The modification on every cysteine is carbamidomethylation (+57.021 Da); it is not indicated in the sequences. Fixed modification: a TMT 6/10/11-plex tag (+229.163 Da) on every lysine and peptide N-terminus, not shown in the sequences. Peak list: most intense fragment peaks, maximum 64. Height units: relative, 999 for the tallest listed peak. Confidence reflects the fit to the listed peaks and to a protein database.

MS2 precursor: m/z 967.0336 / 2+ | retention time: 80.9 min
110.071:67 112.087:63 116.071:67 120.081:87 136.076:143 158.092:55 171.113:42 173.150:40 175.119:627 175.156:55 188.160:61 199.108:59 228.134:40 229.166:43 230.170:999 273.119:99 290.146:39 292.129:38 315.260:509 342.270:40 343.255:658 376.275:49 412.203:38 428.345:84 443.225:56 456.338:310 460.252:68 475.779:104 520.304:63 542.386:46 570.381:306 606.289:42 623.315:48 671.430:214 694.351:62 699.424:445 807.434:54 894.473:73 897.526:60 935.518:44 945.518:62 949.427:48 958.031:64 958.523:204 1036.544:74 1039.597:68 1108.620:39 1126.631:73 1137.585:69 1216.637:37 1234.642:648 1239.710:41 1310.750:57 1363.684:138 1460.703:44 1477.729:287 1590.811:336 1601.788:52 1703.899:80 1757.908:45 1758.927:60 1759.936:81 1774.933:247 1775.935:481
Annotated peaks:
- y1 +R, 175.119
- y2 +D, 290.146
- y4 +GL, 460.252
- y5 +Y, 623.315
- y6 +A, 694.351
- y7 +L, 807.434
- y8 +S, 894.473
- y10 +AA, 1036.544
- y11 +T, 1137.585
- y12 +P, 1234.642
- y13 +E, 1363.684
- y14 +N, 1477.729
- y15 +L, 1590.811
- b1 +I, 343.255
- b2 +L, 456.338
- b3 +N, 570.381
- b4 +E, 699.424
- b6 +PT, 897.526
- b8 +AA, 1039.597
- b9 +S, 1126.631
- b10 +L, 1239.710
- b11 +A, 1310.750
- y1-NH3, 158.092
- y2-NH3, 273.119
- y4-NH3, 443.225
- y5-NH3, 606.289
- y12-H2O, 1216.637
- y14-NH3, 1460.703
- b9-H2O, 1108.620
- a1, 315.260
- a2, 428.345
- a3, 542.386
- a4, 671.430
- parent-H2O++, 958.031
- parent-NH3++, 958.523
- int. GL, 171.113
- int. PT, 199.108
- int. LN, 228.134
- int. AYG, 292.129
- immonium R-NH3, 112.087
- immonium Y, 136.076
- tag ion, 230.170
Peptide matches: {"ILNEPTAASLAYGLDR": "99%"}
Calculated monoisotopic mass: 1932.0519 Da
Error: +0.4 ppm
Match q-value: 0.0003
Precursor neutral mass: 1932.053 Da

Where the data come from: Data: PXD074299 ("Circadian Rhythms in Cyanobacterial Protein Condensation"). The sample was prepared from Synechococcus elongatus PCC 7942 = FACHB-805. Cleavage enzyme: trypsin. Run on Orbitrap Fusion Lumos, fragmented with HCD.